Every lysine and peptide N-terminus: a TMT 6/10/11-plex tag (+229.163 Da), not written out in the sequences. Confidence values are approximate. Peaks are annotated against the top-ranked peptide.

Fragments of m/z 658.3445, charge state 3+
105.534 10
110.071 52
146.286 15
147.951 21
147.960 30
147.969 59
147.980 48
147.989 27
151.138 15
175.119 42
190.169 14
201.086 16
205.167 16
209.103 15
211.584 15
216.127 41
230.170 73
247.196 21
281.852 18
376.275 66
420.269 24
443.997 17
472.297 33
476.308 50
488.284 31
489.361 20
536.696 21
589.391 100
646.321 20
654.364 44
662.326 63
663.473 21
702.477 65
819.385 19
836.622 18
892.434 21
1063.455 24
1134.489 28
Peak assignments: 175.119 (y1 +R); 488.284 (y4 +EAL); 819.385 (y7 +DTD); 1063.455 (y9 +ED); 1134.489 (y10 +A); 476.308 (b2 +FV); 589.391 (b3 +I); 702.477 (b4 +L); 420.269 (b5^2 +H); 110.071 (imm(H)); 230.170 (tag ion)
ID: FVILHAEDDTDEALR
Estimated probability: 0.99
Modifications: only the fixed ones; Calculated monoisotopic mass: 1972.0105 Da; Backbone bonds with an ion: 8 of 14; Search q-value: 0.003; Source protein: TIR domain-containing adapter molecule 2 (TICAM2, A0A8C0PN81); Position in protein: 84-98

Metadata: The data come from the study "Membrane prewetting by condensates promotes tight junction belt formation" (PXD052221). Sample origin: Canis lupus familiaris. Proteins were subjected to digestion with trypsin. MS/MS acquired on Orbitrap Fusion Lumos.